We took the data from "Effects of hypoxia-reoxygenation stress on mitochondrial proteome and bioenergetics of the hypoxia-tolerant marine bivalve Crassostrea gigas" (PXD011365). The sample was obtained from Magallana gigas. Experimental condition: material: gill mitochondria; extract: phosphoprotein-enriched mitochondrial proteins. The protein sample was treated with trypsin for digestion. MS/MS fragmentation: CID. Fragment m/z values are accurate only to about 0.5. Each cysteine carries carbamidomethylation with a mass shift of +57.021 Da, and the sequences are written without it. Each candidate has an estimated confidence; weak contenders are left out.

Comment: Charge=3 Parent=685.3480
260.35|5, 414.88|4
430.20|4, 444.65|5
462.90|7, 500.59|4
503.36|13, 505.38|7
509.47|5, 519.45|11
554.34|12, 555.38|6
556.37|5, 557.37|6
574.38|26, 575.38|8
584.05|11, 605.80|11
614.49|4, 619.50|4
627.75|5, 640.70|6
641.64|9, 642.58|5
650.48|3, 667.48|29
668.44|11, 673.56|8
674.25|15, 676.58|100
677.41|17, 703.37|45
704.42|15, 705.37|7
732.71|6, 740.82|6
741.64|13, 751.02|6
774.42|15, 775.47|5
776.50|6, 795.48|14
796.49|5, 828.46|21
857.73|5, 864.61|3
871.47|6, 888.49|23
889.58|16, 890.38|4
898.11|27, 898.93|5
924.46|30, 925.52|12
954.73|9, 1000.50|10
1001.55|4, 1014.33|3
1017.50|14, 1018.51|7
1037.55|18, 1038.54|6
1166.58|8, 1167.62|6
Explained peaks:
- 260.35: y2 +LK
- 503.36: y4 +NE
- 574.38: y5 +A
- 703.37: y6 +E
- 774.42: y7 +A
- 888.49: y8 +N
- 1017.50: y9 +E
- 509.47: y9++
- 751.02: y13++
- 554.34: b5
- 795.48: b7 +LQ
- 924.46: b8 +E
- 1037.55: b9 +I
- 519.45: b9++
- 1166.58: b10 +E
- 584.05: b10++
- 676.58: b12++ +NA
- 740.82: b13++ +E
- 776.50: b14++ +A
- 898.11: b16++ +NE
- 954.73: b17++ +L
- 871.47: y8-NH3
- 1000.50: y9-NH3
- 667.48: b6 or b12-H2O++
- 575.38: y5 iso1
- 704.42: y6 iso1
- 775.47: y7 iso1
- 796.49: b7 iso1
- 889.58: y8 iso1
- 925.52: b8 iso1
- 1001.55: y9-NH3 iso1
- 1018.51: y9 iso1
- 1038.54: b9 iso1
- 1167.62: b10 iso1
First choice: LPDEVLQEIENAEANELK [99%]
PTMs: none
Formula: C88H144N22O34
Error: +0.3 ppm
Explained intensity: 71%
Residues whose order the peaks leave open: L1-V5, L6-Q7, N15-E16